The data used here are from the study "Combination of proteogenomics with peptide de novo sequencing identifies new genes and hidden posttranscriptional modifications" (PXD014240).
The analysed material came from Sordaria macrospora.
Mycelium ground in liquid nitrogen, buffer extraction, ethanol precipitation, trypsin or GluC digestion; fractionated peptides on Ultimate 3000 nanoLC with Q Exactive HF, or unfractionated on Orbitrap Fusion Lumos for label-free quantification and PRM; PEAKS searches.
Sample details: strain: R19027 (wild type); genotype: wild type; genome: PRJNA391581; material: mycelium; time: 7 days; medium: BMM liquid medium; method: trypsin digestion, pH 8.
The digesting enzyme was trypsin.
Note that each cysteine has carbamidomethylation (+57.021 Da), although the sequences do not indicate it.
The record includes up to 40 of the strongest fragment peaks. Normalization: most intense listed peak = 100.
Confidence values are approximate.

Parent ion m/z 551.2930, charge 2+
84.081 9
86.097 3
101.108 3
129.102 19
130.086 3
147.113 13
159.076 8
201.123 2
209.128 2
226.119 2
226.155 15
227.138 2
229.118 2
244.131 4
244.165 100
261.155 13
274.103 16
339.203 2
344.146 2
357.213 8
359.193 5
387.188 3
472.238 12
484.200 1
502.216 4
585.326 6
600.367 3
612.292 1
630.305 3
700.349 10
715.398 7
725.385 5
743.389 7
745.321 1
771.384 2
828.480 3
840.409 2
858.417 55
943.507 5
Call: SADIDKLDPK, 0.99
Modified residues: none; Intensity explained: 90%; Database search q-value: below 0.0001; Taxon: Sordaria macrospora; Residues the ladder does not order: S1-A2
Peak annotations:
* 147.113 = y1
* 244.165 = y2
* 359.193 = y3
* 600.367 = y5
* 715.398 = y6
* 828.480 = y7
* 943.507 = y8
* 159.076 = b2
* 274.103 = b3
* 387.188 = b4
* 502.216 = b5
* 630.305 = b6
* 743.389 = b7
* 858.417 = b8
* 129.102 = y1-18
* 130.086 = y1-17
* 226.155 = y2-18
* 227.138 = y2-17
* 484.200 = b5-18
* 612.292 = b6-18
* 725.385 = b7-18
* 840.409 = b8-18
* 201.123 = int. DI-28
* 229.118 = int. DI
* 244.131 = int. DK
* 344.146 = int. DID
* 357.213 = int. IDK
* 472.238 = int. DIDK
* 84.081 = immonium K-17
* 86.097 = immonium L/I
* 101.108 = immonium K